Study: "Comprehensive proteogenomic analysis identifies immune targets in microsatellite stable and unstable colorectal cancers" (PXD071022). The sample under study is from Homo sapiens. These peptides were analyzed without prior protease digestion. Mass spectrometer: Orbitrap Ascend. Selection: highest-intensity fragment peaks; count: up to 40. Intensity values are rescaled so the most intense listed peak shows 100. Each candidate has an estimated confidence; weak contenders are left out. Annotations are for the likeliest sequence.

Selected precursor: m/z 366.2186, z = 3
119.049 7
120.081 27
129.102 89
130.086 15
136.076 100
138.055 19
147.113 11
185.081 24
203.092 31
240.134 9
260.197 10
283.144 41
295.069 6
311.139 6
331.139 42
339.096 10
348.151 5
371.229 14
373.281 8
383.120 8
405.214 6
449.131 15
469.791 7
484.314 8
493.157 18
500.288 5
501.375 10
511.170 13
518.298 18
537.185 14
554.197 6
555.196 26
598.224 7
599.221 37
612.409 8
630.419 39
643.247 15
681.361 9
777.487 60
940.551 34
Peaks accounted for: 147.113: y_1 +K, 260.197: y_2 +L, 373.281: y_3 +I, 501.375: y_4 +K, 630.419: y_5 +E, 777.487: y_6 +F, 940.551: y_7 +Y, 130.086: y_1-17, 612.409: y_5-18, 129.102: a_2, 283.144: internal YF-28, 311.139: internal YF, 371.229: internal EKI, 405.214: internal FEK, 484.314: internal EKIL, 518.298: internal FEKI, 120.081: imm. F, 136.076: imm. Y
Assignment: GVYFEKILK
Match probability: 99%
Mods: none
Chemical formula: C54H85N11O13
Theoretical neutral mass: 1095.6328 Da
Precursor error: +1.0 ppm
Backbone bonds with an ion: 7 of 8
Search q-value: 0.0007